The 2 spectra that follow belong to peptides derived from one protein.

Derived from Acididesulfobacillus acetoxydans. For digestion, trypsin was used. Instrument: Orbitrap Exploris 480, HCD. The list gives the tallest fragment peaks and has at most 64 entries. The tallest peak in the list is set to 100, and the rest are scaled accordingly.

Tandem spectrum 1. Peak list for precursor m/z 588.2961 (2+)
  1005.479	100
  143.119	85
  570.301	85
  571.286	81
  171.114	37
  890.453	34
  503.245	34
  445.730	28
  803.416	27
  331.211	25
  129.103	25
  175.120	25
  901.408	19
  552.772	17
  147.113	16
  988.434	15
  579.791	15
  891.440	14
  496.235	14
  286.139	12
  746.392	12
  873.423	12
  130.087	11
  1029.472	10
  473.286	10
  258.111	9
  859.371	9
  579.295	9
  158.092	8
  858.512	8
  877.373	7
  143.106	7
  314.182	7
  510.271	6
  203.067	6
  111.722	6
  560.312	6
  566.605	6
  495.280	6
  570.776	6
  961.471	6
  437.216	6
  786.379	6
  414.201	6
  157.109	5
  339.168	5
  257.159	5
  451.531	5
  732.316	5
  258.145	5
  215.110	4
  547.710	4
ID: AVDSGWREQK (99%)
Ion assignments:
  1005.479	100 = y8
  143.119	85 = a2
  570.301	85 = ?
  571.286	81 = ?
  171.114	37 = b2
  890.453	34 = y7
  503.245	34 = y8^2+
  445.730	28 = y7^2+
  803.416	27 = y6
  331.211	25 = ?
  129.103	25 = y1-H2O
  175.120	25 = ?
  901.408	19 = b8
  552.772	17 = y9^2+
  147.113	16 = y1
  988.434	15 = y8-NH3
  579.791	15 = p-NH3^2+
  891.440	14 = ?
  496.235	14 = ?
  286.139	12 = b3
  746.392	12 = y5
  873.423	12 = y7-NH3
  130.087	11 = y1-NH3
  1029.472	10 = b9
  473.286	10 = ?
  258.111	9 = internal EQ
  859.371	9 = ?
  579.295	9 = p-H2O^2+
  158.092	8 = ?
  858.512	8 = ?
  877.373	7 = ?
  143.106	7 = ?
  314.182	7 = ?
  510.271	6 = ?
  203.067	6 = internal DS
  111.722	6 = ?
  560.312	6 = y4
  566.605	6 = ?
  495.280	6 = ?
  570.776	6 = ?
  961.471	6 = ?
  437.216	6 = y7-NH3^2+
  786.379	6 = y6-NH3
  414.201	6 = ?
  157.109	5 = ?
  339.168	5 = ?
  257.159	5 = y2-H2O
  451.531	5 = ?
  732.316	5 = ?
  258.145	5 = a3
  215.110	4 = ?
  547.710	4 = ?

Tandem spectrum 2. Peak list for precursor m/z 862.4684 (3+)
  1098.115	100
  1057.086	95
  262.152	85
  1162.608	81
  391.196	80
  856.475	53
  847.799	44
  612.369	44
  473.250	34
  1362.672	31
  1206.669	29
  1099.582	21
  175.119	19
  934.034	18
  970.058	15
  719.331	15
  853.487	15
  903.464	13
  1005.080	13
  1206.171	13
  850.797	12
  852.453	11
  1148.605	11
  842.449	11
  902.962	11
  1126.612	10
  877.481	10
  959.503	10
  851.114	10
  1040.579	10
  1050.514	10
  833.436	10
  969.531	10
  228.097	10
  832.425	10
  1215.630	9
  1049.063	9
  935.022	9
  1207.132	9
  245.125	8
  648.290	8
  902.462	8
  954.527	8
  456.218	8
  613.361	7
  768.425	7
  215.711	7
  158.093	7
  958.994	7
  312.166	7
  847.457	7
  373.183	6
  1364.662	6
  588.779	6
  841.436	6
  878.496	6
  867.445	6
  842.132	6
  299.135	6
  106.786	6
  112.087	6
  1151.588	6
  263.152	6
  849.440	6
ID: GSTARPVLATIRPNTFAIAAADESR (99%)
Ion assignments:
  1098.115	100 = b22^2+
  1057.086	95 = y20^2+
  262.152	85 = y2
  1162.608	81 = b23^2+
  391.196	80 = y3
  856.475	53 = p-H2O^3+
  847.799	44 = ?
  612.369	44 = b12^2+
  473.250	34 = b5
  1362.672	31 = y13
  1206.669	29 = ?
  1099.582	21 = ?
  175.119	19 = y1
  934.034	18 = b18^2+
  970.058	15 = ?
  719.331	15 = y7
  853.487	15 = b9
  903.464	13 = y9
  1005.080	13 = b20^2+
  1206.171	13 = ?
  850.797	12 = ?
  852.453	11 = ?
  1148.605	11 = ?
  842.449	11 = ?
  902.962	11 = y17^2+ isotope
  1126.612	10 = y21-NH3^2+
  877.481	10 = b17^2+
  959.503	10 = y18^2+ isotope
  851.114	10 = ?
  1040.579	10 = b21^2+
  1050.514	10 = y10
  833.436	10 = ?
  969.531	10 = b19^2+
  228.097	10 = b3-H2O
  832.425	10 = y8
  1215.630	9 = ?
  1049.063	9 = ?
  935.022	9 = ?
  1207.132	9 = ?
  245.125	8 = y2-NH3
  648.290	8 = y6
  902.462	8 = y17^2+
  954.527	8 = b10
  456.218	8 = b5-NH3
  613.361	7 = ?
  768.425	7 = b15^2+
  215.711	7 = ?
  158.093	7 = y1-NH3
  958.994	7 = y18^2+
  312.166	7 = ?
  847.457	7 = ?
  373.183	6 = y3-H2O
  1364.662	6 = ?
  588.779	6 = ?
  841.436	6 = ?
  878.496	6 = ?
  867.445	6 = ?
  842.132	6 = ?
  299.135	6 = b4-H2O
  106.786	6 = ?
  112.087	6 = imm R-NH3
  1151.588	6 = y11
  263.152	6 = ?
  849.440	6 = ?

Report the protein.
Electron transfer flavoprotein subunit alpha (DEACI_0460, A0A8S0WVS4).

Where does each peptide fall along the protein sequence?
GSTARPVLATIRPNTFAIAAADESR (148-172), AVDSGWREQK (244-253).

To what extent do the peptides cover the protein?
35 of 329 residues (11%).